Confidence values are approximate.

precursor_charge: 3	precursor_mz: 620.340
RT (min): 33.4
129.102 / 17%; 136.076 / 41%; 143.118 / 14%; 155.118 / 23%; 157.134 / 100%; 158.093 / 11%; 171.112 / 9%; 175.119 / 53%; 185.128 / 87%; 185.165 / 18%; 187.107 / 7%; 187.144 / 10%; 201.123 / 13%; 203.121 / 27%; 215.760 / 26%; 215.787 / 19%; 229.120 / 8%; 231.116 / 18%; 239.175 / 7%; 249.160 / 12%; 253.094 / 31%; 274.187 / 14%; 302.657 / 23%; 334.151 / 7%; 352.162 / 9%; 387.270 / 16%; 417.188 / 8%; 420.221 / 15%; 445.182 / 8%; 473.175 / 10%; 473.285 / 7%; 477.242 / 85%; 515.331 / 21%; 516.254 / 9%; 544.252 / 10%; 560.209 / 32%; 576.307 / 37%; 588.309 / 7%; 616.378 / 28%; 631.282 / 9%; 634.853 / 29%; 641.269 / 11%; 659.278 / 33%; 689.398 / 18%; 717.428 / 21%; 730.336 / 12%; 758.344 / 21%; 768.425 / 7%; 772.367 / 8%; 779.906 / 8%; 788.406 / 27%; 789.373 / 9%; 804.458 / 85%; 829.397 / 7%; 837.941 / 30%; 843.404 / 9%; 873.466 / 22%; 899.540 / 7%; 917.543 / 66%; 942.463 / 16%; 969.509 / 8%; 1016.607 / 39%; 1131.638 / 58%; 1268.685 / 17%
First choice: LAVSGYHDVLSTTQLVR (high)
Formula: C82H135N23O26; Monoisotopic mass: 1857.9949 Da; Matched intensity: 61%; Source protein: Dynactin subunit 1 (EmuJ_001179500, A0A068XU45); Position in protein: 1265-1281; Neutral mass: 1857.998 Da
What each peak is: 136.08 Y immonium, 143.12 int(AV-CO), 157.13 a2, 158.09 y1-NH3, 171.11 int(AV), 175.12 y1, 185.13 b2, 187.11 int(VS), 201.12 int(LS), 253.09 int(HD), 274.19 y2, 352.16 int(HDV), 387.27 y3, 445.18 int(SGYH), 473.18 int(GYHD), 515.33 y4, 616.38 y5, 634.85 y11++, 717.43 y6, 779.91 y14-NH3++, 788.41 y14++, 804.46 y7, 837.94 y15++, 843.40 b8, 873.47 y16++, 899.54 y8-H2O, 917.54 y8, 942.46 b9, 1016.61 y9, 1131.64 y10, 1268.69 y11
Likely co-fragmented peptide: VMEDSGLKKEDIDDIVLVGGSTR [z=4] - 231.12 b2, 420.22 y4, 477.24 y5, 576.31 y6, 689.40 y7

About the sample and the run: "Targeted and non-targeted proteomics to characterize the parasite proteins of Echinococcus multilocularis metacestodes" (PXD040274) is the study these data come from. The sample is from Echinococcus multilocularis. Conditions of this sample: material: metacestode vesicle tissue; method: nanoLC C18, Q Exactive, data-dependent label-free. Digestion protease: trypsin. Ions fragmented via HCD.